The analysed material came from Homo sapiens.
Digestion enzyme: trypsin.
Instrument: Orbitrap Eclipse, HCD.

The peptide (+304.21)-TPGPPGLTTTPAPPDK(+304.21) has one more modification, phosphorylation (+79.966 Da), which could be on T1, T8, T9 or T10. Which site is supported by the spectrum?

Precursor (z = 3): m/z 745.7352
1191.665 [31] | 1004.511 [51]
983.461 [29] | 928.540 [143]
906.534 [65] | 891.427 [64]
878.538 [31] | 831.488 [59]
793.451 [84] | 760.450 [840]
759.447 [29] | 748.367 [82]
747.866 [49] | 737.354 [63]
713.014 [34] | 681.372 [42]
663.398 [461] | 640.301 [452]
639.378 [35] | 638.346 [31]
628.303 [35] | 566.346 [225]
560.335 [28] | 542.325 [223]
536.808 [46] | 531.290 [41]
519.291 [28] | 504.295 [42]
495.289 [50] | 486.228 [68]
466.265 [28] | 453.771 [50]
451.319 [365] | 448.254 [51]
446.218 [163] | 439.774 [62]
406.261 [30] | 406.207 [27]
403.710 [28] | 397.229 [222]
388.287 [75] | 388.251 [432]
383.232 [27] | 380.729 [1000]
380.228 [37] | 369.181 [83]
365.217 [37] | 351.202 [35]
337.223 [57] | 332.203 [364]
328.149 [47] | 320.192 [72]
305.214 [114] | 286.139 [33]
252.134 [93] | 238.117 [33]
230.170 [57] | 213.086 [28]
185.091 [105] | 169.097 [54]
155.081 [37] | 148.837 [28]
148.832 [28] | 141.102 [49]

The site that agrees with b1 at 486.228, b3 at 640.301 and b6 at 891.427 is T1 and not T8. The site that agrees with b1 at 486.228, b3 at 640.301 and b6 at 891.427 is T1 and not T9. The site that agrees with b1 at 486.228, b3 at 640.301 and b6 at 891.427 is T1 and not T10. So it is T1: (+304.21)-T(+79.97)PGPPGLTTTPAPPDK(+304.21).

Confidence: confident
Assignments:
- PA-28 internal, 141.10
- PG internal, 155.08
- PA internal, 169.10
- PD-28 internal, 185.09
- PD internal, 213.09
- PGP internal, 252.13
- whole tag, 305.21
- y3(2+), 332.20
- PPGL internal, 365.22
- y4(2+), 380.73
- PGPPG internal, 406.21
- y1, 451.32
- PPGLT internal, 466.27
- b1, 486.23
- PGPPGL internal, 519.29
- b3-98, 542.33
- y2, 566.35
- b4-98, 639.38
- b3, 640.30
- y3, 663.40
- b4, 737.35
- y4, 760.45
- b6-98, 793.45
- y5, 831.49
- b6, 891.43
- b7-98, 906.53
- y6, 928.54
- b7, 1004.51